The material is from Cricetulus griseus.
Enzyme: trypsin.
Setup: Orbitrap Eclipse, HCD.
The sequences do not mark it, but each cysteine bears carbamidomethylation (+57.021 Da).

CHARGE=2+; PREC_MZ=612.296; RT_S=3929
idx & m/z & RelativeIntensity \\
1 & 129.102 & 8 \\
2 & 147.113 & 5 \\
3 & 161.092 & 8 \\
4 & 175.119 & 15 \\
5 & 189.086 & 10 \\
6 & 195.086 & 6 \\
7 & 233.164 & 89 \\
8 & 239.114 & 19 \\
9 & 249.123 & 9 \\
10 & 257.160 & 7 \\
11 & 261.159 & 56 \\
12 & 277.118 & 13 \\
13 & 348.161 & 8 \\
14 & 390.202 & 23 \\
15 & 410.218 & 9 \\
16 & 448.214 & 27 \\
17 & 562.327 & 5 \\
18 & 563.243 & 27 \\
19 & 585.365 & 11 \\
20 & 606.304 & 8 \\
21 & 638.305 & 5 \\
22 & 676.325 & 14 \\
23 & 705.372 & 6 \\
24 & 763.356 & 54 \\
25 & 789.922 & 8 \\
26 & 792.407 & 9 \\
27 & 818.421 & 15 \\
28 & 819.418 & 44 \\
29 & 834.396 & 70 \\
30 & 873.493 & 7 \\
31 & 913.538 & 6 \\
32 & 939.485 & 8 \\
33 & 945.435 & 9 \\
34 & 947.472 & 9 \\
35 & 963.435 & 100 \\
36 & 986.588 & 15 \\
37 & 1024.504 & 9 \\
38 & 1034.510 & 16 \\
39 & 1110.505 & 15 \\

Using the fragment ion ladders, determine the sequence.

From precursor m/z 612.296 and charge 2+, the neutral mass comes to 1222.577 Da.

Take water plus a proton (19.018) as the start and read the y series from the C-terminus:
y1 175.119: +156.101 = R
y(n) 448.214: +273.095 = a gap, perhaps C(+57.02) + L/I, or S + W
y(n) 563.243: +115.029 = D
y(n) 676.325: +113.082 = L/I
y(n) 763.356: +87.031 = S
y(n) 834.396: +71.040 = A
y(n) 963.435: +129.039 = E
y(n) 1110.505: +147.070 = F
Delta mass, final y ion to intact peptide (MH+): 113.08 = L/I

The b ladder begins at 1.007 (a proton) and is read from the N-terminus:
b2 261.159: +260.152 = a gap, perhaps F + L/I
b3 390.202: +129.043 = E

From these steps alone: LFEASLD<gap 273.095>R. Read L as L or I.

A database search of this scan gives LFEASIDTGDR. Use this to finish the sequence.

TGD weighs 273.096, for the gap of 273.095.
Peptide mass: 1222.583 Da (calculated).

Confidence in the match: almost certain, 99%
Assigned peaks: y1 at 175.119; a2 at 233.164; internal-FE-CO at 249.123; b2 at 261.159; internal-FE at 277.118; b3 at 390.202; y4 at 448.214; y5 at 563.243; y6 at 676.325; y7 at 763.356; y8 at 834.396; y9-H2O at 945.435; y9 at 963.435; y10 at 1110.505